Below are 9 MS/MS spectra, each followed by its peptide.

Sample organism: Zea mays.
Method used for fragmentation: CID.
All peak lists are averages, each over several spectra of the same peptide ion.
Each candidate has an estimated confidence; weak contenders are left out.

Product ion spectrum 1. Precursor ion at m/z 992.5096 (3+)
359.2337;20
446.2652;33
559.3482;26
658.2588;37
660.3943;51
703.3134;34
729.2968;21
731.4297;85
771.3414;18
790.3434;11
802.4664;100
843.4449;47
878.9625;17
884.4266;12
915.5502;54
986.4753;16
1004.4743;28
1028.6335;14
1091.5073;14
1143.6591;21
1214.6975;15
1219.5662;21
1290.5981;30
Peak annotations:
359.2337  y3
446.2652  y4
559.3482  y5
660.3943  y6
703.3134  b6
731.4297  y7
790.3434  b7
802.4664  y8
843.4449  y17²⁺
878.9625  y18²⁺
915.5502  y9
1004.4743  b9
1028.6335  y10
1091.5073  b10
1143.6591  y11
1214.6975  y12
1219.5662  b12
1290.5981  b13
Candidate sequences:
1. FQPAC(cam)VSTLSGAAPDASTADLLAATLSALR (prob. 0.99)
PTMs: carbamidomethylation on C5

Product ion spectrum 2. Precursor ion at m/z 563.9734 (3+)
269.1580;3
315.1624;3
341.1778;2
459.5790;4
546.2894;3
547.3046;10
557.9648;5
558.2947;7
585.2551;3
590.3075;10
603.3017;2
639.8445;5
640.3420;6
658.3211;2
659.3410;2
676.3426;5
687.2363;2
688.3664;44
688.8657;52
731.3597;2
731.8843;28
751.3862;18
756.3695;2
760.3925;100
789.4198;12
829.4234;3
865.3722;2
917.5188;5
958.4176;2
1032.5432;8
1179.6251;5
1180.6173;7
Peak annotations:
315.1624  b4
341.1778  internal-GSPV
547.3046  y5
557.9648  precursor-H2O³⁺
558.2947  precursor-NH3³⁺
590.3075  y10²⁺
639.8445  y11²⁺
640.3420  b7-H2O
676.3426  y6
688.3664  y12²⁺
688.8657  y12²⁺+i
731.8843  y13²⁺
751.3862  y14-H2O²⁺
760.3925  y14²⁺
789.4198  y7
917.5188  y8
1032.5432  y9
1179.6251  y10
1180.6173  y10+i
Candidate sequences:
1. GLGSPVFDKLESELAK (prob. 0.99)
PTMs: none

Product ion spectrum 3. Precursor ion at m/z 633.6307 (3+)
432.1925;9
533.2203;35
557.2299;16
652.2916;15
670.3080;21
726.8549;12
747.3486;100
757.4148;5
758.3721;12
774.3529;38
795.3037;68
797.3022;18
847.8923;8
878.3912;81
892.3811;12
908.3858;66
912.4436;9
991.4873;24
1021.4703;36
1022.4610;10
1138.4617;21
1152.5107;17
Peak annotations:
533.2203  y4
557.2299  internal-PGEC(cam)I
670.3080  internal-PGEC(cam)II
747.3486  y6
774.3529  y13²⁺
795.3037  b7
847.8923  y14²⁺
878.3912  y7
908.3858  b8
991.4873  y8
1021.4703  b9
1022.4610  b9+i
1152.5107  b10
Candidate sequences:
1. FGFPGEC(cam)IIMLTDDQR (prob. 0.90)
PTMs: carbamidomethylation on C7

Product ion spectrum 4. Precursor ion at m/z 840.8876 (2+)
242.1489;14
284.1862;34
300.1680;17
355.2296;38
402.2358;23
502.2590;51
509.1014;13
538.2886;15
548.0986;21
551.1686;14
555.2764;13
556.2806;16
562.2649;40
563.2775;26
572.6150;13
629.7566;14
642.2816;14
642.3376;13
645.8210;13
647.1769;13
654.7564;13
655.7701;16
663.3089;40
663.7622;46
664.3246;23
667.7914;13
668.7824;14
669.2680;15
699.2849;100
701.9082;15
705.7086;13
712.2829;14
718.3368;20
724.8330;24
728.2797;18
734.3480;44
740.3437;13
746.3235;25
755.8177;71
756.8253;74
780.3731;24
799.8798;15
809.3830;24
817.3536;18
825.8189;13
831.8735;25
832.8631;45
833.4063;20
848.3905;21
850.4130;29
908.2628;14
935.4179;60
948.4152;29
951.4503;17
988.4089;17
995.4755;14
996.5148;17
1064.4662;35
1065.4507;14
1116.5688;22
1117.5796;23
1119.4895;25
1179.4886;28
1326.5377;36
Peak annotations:
284.1862  b3
355.2296  b4
402.2358  y3
502.2590  b5
562.2649  y4
563.2775  y4+i
654.7564  y11-H2O²⁺
663.3089  y5
663.7622  y11²⁺
699.2849  y12²⁺
718.3368  a7
734.3480  y6
746.3235  b7
755.8177  y13²⁺
831.8735  precursor-H2O²⁺
848.3905  y7
935.4179  y8
1064.4662  y9
1119.4895  b11
1179.4886  y10
1326.5377  y11
Candidate sequences:
1. GILAM(ox)DESNATC(cam)GK(ac)R (prob. 0.99)
PTMs: oxidation on M5, carbamidomethylation on C12 and acetylation on K14

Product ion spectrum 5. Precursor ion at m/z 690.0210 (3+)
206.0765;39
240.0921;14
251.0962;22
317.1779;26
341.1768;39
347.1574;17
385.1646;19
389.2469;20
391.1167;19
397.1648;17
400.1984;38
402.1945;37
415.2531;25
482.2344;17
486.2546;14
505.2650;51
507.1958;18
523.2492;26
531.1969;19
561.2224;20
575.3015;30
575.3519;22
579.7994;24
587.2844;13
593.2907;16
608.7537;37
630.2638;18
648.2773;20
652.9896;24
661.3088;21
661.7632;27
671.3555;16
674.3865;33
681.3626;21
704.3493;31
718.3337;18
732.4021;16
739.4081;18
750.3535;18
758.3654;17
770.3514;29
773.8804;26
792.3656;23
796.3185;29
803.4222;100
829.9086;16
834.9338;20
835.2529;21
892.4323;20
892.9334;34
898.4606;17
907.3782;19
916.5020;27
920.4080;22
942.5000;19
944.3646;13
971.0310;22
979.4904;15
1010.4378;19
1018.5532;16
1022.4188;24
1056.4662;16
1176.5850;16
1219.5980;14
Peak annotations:
251.0962  a2
389.2469  y3
505.2650  b4
575.3015  y4
661.3088  b6-H2O
674.3865  y5
750.3535  b7
773.8804  y14-NH3²⁺
803.4222  y6
829.9086  y15-H2O²⁺
898.4606  y7-H2O
916.5020  y7
1219.5980  y10
Candidate sequences:
1. DYLLSSAVSDTLEVWELK (prob. 0.90)
PTMs: none

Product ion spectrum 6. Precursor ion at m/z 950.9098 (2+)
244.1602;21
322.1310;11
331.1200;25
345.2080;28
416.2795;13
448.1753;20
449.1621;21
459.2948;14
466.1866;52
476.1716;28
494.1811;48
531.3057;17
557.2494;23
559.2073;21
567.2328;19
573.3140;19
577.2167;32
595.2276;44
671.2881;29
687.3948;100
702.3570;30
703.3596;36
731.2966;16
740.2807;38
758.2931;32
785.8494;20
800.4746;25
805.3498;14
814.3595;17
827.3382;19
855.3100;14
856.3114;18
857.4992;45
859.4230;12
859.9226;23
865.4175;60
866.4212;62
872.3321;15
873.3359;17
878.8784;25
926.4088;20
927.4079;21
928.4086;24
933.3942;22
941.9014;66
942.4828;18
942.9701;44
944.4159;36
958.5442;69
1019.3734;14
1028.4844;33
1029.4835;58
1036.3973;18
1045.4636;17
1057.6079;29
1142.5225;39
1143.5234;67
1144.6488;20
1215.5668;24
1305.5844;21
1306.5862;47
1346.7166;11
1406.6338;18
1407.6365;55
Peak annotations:
244.1602  y2
331.1200  b4
345.2080  y3
466.1866  a5
476.1716  b5-H2O
494.1811  b5
567.2328  a6
573.3140  y5
577.2167  b6-H2O
595.2276  b6
702.3570  y6
740.2807  b7-H2O
758.2931  b7
785.8494  y12²⁺
805.3498  y13-H2O²⁺
814.3595  y13²⁺
855.3100  b8-H2O
856.3114  b8-NH3
865.4175  y7
866.4212  y7+i
873.3359  b8
878.8784  y14²⁺
941.9014  precursor-H2O²⁺
1019.3734  b9-NH3
1028.4844  y8
1036.3973  b9
1143.5234  y9
1306.5862  y10
1407.6365  y11
Candidate sequences:
1. GSEGYTYN(deam)YYEDLTPK (prob. 0.99)
PTMs: deamidation on N8

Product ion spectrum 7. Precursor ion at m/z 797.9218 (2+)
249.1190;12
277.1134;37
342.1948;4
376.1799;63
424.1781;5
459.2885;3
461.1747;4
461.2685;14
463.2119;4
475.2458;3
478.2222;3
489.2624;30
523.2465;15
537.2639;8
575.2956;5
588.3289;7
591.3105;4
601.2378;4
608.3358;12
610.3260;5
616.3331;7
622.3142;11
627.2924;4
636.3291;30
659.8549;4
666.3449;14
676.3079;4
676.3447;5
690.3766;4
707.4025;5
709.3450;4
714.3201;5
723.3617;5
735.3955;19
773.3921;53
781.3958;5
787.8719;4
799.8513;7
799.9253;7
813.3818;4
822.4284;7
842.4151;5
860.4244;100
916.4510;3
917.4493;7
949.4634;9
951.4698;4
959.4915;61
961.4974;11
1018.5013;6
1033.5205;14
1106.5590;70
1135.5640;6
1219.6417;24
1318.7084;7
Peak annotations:
249.1190  a2
277.1134  b2
342.1948  internal-EVI
376.1799  b3
459.2885  internal-VIFV
461.2685  a4
489.2624  b4
575.2956  y5
608.3358  a5
610.3260  y11²⁺
627.2924  internal-PTGEEI
636.3291  b5
659.8549  y12²⁺
676.3447  y6
707.4025  a6
735.3955  b6
773.3921  y7
822.4284  b7
842.4151  y8-H2O
860.4244  y8
959.4915  y9
1106.5590  y10
1219.6417  y11
1318.7084  y12
Candidate sequences:
1. FEVIFVSPTGEEIK (prob. 0.99)
PTMs: none

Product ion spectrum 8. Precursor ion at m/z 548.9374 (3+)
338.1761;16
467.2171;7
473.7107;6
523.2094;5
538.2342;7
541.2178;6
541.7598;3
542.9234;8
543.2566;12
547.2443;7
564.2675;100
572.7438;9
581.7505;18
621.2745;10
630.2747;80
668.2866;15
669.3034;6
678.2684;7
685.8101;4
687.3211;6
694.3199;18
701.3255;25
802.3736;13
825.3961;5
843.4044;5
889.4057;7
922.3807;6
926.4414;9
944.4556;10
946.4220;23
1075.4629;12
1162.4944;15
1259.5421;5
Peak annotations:
338.1761  y2
467.2171  y3
473.7107  y8²⁺
538.2342  y9²⁺
542.9234  precursor-H2O³⁺
543.2566  precursor-NH3³⁺
547.2443  y4-NH3
564.2675  y4
572.7438  y10-H2O²⁺
581.7505  y10²⁺
621.2745  y11-H2O²⁺
630.2747  y11²⁺
685.8101  y12-NH3²⁺
694.3199  y12²⁺
701.3255  y5
802.3736  y6
825.3961  b9-H2O
843.4044  b9
889.4057  y7
926.4414  b10-H2O
944.4556  b10
946.4220  y8
1075.4629  y9
1162.4944  y10
1259.5421  y11
Candidate sequences:
1. GSIKPSEGSTHPEYR (prob. 0.99)
PTMs: none

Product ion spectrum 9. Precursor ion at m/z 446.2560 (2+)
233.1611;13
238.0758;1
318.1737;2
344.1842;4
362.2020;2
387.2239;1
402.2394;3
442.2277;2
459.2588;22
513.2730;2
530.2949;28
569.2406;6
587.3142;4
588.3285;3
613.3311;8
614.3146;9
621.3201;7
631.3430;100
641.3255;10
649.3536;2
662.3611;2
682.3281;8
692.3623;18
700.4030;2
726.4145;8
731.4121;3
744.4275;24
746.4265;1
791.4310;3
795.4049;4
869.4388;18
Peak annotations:
233.1611  a2
362.2020  b3
402.2394  y3
459.2588  y4
513.2730  y5-NH3
530.2949  y5
613.3311  y6-H2O
614.3146  y6-NH3
631.3430  y6
726.4145  y7-H2O
744.4275  y7
Candidate sequences:
1. FLTAGINR (prob. 0.99)
PTMs: none